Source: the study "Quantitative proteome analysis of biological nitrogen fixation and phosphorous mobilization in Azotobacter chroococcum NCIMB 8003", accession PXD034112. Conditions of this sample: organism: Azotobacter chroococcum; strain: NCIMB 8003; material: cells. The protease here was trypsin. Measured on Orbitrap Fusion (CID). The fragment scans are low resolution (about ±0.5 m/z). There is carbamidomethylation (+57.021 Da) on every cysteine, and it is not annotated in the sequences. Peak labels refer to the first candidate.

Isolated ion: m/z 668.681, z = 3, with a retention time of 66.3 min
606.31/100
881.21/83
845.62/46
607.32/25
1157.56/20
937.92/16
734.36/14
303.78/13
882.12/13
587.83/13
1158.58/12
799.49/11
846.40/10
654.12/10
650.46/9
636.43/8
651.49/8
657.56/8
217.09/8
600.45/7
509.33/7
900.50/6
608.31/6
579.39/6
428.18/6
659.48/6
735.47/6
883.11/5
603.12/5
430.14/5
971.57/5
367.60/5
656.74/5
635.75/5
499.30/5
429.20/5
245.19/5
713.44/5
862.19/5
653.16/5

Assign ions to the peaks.
606.31	y5
607.32	y5 M+1
1157.56	b12
734.36	y6
303.78	y5^2
1158.58	b12 M+1
799.49	b8
509.33	y4
900.50	b9
579.39	b12^2
735.47	y6 M+1
971.57	b10

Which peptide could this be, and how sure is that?
LGASLDELTAGELQPGYNR
Confidence: very high, 99%
Other contenders: none

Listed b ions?
b8, b9, b10 and b12.

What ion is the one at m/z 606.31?
The signal at m/z 606.31 corresponds to y5, namely the last 5 residues (PGYNR), charge 1+.

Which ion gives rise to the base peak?
At m/z 606.31 the ion is y5, which denotes the last 5 residues (PGYNR), charge 1+.